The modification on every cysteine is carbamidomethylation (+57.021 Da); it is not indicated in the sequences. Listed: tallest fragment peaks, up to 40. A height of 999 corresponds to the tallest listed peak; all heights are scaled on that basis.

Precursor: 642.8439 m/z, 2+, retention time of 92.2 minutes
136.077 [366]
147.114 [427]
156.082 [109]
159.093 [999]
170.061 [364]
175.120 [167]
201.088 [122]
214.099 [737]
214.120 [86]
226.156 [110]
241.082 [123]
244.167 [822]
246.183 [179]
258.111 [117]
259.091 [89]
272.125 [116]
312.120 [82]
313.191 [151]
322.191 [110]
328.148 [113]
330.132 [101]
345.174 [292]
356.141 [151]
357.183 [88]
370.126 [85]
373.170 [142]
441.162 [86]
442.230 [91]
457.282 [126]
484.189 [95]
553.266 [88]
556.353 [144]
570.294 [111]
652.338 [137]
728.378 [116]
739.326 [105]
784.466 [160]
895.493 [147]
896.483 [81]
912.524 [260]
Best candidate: WWQEVVNVPK, 99%
Modifications: none
Error: +5.4 ppm
Bonds covered: 6 of 9
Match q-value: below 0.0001
Observed mass: 1283.673 Da
Residues the ladder does not order: E4-V5, N7-V8
Labelled peaks: 159.093 is immonium W | 244.167 is y(2) | 147.114 is y(1) | 345.174 is a(2) | 912.524 is y(8) | 784.466 is y(7) | 313.191 is VVN internal | 895.493 is y(8)-NH3 | 556.353 is y(5) | 373.170 is b(2) | 457.282 is y(4) | 258.111 is QE internal | 226.156 is y(2)-H2O | 357.183 is QEV internal | 214.120 is VN internal

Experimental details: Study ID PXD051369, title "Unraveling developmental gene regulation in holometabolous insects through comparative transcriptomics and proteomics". The sample derives from Bombyx mori. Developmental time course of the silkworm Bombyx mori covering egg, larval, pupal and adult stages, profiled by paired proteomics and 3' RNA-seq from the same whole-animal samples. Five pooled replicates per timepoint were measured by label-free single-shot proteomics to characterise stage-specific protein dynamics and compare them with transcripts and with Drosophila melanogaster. Conditions of this sample: material: whole animal; time: egg, freshly laid (white); stage: egg. Cleaved with trypsin. Instrument and fragmentation method: Orbitrap Exploris 480, HCD.